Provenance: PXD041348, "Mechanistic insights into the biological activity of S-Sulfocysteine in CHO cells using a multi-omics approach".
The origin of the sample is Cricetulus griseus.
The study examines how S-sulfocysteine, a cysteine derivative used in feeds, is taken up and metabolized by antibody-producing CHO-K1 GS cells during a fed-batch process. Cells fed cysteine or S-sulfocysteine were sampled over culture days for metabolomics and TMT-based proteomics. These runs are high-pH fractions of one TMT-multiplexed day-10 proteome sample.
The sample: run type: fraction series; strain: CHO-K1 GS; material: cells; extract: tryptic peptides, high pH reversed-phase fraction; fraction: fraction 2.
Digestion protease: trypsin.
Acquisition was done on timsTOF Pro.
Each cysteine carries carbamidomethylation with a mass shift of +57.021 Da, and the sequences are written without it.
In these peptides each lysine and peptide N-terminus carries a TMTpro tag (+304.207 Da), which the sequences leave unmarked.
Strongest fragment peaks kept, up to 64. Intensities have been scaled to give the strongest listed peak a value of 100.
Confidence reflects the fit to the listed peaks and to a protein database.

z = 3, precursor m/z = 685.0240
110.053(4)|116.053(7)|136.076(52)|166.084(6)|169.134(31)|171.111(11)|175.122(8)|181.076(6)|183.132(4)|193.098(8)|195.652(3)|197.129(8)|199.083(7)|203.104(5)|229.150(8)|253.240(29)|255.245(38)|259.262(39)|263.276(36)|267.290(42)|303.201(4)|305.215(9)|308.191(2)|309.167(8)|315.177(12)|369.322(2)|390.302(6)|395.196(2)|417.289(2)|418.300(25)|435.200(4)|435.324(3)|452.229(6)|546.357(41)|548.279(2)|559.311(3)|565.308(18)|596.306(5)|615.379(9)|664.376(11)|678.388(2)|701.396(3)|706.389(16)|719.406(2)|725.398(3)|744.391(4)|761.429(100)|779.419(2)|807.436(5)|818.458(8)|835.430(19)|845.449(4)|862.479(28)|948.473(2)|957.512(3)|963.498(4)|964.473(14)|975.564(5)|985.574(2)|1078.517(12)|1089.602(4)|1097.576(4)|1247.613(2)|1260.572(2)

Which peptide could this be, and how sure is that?
#1 IQCEENLTPVIGGYR - 99%

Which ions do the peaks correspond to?
136.076: imm Y; 169.134: internal PV-28; 171.111: internal IG; 175.122: y1; 197.129: internal PV; 305.215: intact tag; 390.302: a1; 418.300: b1; 435.200: y4-17; 452.229: y4; 546.357: b2; 548.279: y5-17; 565.308: y5; 664.376: y6; 678.388: a3; 706.389: b3; 761.429: y7; 807.436: a4; 835.430: b4; 845.449: y8-17; 862.479: y8; 964.473: b5; 975.564: y9; 1078.517: b6; 1089.602: y10

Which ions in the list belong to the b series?
b1, b2, b3, b4, b5 and b6.

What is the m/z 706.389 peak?
Peak at m/z 706.389, assigned b3: the first 3 residues (IQC), charge 1+.

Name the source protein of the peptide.
NF-kappa-B inhibitor-like protein 2 (I79_004459, G3H2P1), residues 96 to 110; number of other genes with the same peptide: 2.

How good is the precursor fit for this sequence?
m/z calculated: 685.0284. Resulting error: -6.5 ppm.